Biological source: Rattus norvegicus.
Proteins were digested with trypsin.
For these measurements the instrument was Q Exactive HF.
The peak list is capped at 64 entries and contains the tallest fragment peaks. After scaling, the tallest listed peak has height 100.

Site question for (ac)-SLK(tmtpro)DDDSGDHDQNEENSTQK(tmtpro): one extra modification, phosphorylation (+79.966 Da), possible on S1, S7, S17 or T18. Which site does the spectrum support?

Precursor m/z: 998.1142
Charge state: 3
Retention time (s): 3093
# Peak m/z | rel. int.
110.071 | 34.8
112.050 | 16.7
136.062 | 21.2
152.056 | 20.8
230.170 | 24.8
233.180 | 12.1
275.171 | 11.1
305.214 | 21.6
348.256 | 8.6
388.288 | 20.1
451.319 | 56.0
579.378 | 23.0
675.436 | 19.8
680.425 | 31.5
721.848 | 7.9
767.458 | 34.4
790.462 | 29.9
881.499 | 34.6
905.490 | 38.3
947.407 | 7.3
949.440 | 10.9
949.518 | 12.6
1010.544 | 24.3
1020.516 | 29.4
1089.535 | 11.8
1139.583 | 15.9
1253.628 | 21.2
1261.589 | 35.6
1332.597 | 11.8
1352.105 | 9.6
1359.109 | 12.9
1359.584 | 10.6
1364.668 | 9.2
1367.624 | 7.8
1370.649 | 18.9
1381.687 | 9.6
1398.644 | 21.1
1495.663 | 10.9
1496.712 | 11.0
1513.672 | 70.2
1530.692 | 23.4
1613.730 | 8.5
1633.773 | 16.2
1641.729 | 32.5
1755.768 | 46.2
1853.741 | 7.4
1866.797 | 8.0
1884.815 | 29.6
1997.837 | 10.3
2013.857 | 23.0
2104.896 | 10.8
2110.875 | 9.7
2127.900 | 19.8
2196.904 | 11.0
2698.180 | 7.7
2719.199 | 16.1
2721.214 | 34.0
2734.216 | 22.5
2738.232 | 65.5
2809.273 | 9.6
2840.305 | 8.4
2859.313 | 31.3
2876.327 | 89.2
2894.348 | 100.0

The site is S7, that is, (ac)-SLK(tmtpro)DDDS(ph)GDHDQNEENSTQK(tmtpro). The observation of b4 at 790.462, b5 at 905.490 and b6 at 1020.516 is consistent with S7 and inconsistent with S1. Putting the modification on S7 matches y4 at 767.458, y5 at 881.499 and y6 at 1010.544; putting it on S17 does not. S7 accounts for y3 at 680.425, y4 at 767.458 and y5 at 881.499, which T18 cannot do.

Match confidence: confident, 99%
Fragment matches:
- 110.071: H immonium
- 305.214: intact tag
- 451.319: y1
- 579.378: y2
- 675.436: b3
- 680.425: y3
- 767.458: y4
- 790.462: b4
- 881.499: y5
- 905.490: b5
- 1010.544: y6
- 1020.516: b6
- 1089.535: b7-H3PO4
- 1139.583: y7
- 1253.628: y8
- 1261.589: b9-H3PO4
- 1364.668: y9-NH3
- 1381.687: y9
- 1398.644: b10-H3PO4
- 1496.712: y10
- 1513.672: b11-H3PO4
- 1633.773: y11
- 1641.729: b12-H3PO4
- 1755.768: b13-H3PO4
- 1853.741: b13
- 1884.815: b14-H3PO4
- 2013.857: b15-H3PO4
- 2104.896: y16-H3PO4
- 2127.900: b16-H3PO4